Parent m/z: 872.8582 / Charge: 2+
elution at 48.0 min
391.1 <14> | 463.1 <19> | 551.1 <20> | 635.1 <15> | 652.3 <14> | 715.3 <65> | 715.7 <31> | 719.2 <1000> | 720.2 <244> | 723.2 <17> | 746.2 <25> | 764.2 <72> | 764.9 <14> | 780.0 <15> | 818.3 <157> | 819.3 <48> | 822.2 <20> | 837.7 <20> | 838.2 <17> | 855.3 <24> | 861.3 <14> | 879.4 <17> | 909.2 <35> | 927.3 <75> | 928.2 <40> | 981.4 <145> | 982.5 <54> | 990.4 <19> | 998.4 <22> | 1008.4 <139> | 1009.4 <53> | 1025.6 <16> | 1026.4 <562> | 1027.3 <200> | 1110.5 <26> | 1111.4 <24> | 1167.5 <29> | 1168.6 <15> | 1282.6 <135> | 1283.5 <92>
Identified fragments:
- y(4)+, 551.1
- y(6)+, 719.2
- y(7)+, 818.3
- y(8)+, 981.4
- y(9)+, 1110.5
- y(10)+, 1167.5
- y(11)+, 1282.6
- y(12)++, 715.3
- b(7)+, 764.2
- b(8)+, 927.3
- b(9)+, 1026.4
- b(7)-H2O+, 746.2
- b(8)-H2O+, 909.2
- b(9)-H2O+, 1008.4
- a(9)+, 998.4
- y(6)+ isotope, 720.2
- y(7)+ isotope, 819.3
- b(8)+ isotope, 928.2
- y(8)+ isotope, 982.5
- b(9)+ isotope, 1027.3
- y(10)+ isotope, 1168.6
- y(11)+ isotope, 1283.5
Peptide call: ADEFN(deam)GEYVPAC(cam)SER
Reliability: 98%
Runners-up: none close
PTMs: deamidation on N5 and carbamidomethylation on C12 | Formula: C73H105N19O29S | Theoretical neutral mass: 1743.7046 Da | Precursor mass error: -1.6 ppm | Share of listed intensity explained: 90% | Cleavages seen: 8 of 14 | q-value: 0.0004 | Neutral mass: 1743.702 Da | Order taken from the database: A1-E3, P10-A11, C12-R15

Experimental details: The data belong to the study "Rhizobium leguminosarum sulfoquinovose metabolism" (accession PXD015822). The origin of the sample is Rhizobium cf. leguminosarum. Sample details: material: whole cell lysate; treatment: sulfoquinovose. The digestion used trypsin. Peptides were fragmented with CID and the spectra were recorded on LTQ Orbitrap Elite. Fragment m/z values are accurate only to about 0.5.